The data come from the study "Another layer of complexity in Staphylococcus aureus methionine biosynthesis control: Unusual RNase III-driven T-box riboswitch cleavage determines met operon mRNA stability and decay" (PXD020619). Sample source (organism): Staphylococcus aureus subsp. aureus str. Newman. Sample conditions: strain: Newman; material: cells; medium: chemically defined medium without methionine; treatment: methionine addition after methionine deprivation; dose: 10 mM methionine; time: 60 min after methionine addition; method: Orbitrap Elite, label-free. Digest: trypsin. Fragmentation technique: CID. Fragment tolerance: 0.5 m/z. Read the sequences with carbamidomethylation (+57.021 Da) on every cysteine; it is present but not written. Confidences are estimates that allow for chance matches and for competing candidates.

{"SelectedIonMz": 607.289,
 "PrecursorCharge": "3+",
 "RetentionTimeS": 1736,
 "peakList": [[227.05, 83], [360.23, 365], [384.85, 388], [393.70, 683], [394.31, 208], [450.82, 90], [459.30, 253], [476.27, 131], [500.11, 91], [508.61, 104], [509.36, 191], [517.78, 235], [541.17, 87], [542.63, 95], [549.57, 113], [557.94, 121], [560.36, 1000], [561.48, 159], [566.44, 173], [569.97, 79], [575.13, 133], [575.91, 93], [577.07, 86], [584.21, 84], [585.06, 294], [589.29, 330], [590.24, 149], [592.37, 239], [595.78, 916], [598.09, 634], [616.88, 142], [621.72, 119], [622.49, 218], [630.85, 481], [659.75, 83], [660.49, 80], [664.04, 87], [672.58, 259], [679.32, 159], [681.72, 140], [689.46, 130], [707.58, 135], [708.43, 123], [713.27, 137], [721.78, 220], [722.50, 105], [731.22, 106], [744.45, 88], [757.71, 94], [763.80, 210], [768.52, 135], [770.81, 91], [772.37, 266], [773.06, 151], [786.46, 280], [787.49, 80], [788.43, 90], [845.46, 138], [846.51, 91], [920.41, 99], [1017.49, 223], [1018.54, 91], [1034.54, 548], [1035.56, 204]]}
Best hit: LYQREDDNPETVANR - secure
PTMs: none
Molecular formula: C75H118N24O29
Bond coverage: 8 of 14
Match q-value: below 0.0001
Residues whose order the peaks leave open: Q3-D7, A13-R15
Fragment ions: y5 (560.36) | y7^2 (393.70) | b8 (1034.54) | y7-H2O^2 (384.85) | y3 (360.23) | y7 (786.46) | y13^2 (772.37) | y4 (459.30) | b8^2 (517.78) | b8 M+1 (1035.56) | y5 M+1 (561.48) | y6 (689.46) | b7 (920.41) | b6-NH3 (788.43) | y8^2 (450.82) | y7 M+1 (787.49) | y14^3 (569.97)